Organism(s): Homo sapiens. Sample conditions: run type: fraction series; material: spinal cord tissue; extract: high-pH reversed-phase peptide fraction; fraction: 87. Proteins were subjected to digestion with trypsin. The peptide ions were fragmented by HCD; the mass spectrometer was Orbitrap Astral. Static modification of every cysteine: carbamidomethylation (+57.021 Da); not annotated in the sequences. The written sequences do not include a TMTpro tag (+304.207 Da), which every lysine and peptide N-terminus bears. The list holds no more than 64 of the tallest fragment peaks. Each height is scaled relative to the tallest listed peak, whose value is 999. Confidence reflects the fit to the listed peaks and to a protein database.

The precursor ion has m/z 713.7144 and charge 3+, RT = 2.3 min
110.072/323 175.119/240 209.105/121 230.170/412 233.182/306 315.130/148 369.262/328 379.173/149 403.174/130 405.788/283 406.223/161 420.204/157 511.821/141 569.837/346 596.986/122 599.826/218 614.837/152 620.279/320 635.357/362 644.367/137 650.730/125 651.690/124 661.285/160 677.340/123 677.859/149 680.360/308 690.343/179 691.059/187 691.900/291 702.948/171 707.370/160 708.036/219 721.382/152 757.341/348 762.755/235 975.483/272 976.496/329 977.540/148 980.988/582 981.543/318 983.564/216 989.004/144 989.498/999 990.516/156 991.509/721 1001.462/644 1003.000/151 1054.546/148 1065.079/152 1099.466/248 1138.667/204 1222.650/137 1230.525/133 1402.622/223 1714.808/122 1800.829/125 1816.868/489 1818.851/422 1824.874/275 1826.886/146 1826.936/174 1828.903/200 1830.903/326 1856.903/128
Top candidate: KTANDMIHAENMR
Confidence: high, 99%
Theoretical neutral mass: 2138.1222 Da
Error: -0.4 ppm
Matched intensity: 30%
Cleavages seen: 8 of 12
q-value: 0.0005
Measured neutral mass: 2138.121 Da
Residues whose order the peaks leave open: T2-A3, N4-D5, A9-E10, N11-M12
Assignments: y8 at 1001.462, b6^2+ at 635.357, y6 at 757.341, b5^2+ at 569.837, b1^2+ at 369.262, immonium H at 110.072, y5 at 620.279, b7^2+ at 691.900, y9-17 at 1099.466, y1 at 175.119, y12 at 1402.622, p-17^3+ at 708.036, b5 at 1138.667, y3 at 420.204, y6^2+ at 379.173, internal-AEN at 315.130, y10 at 1230.525, y3-17 at 403.174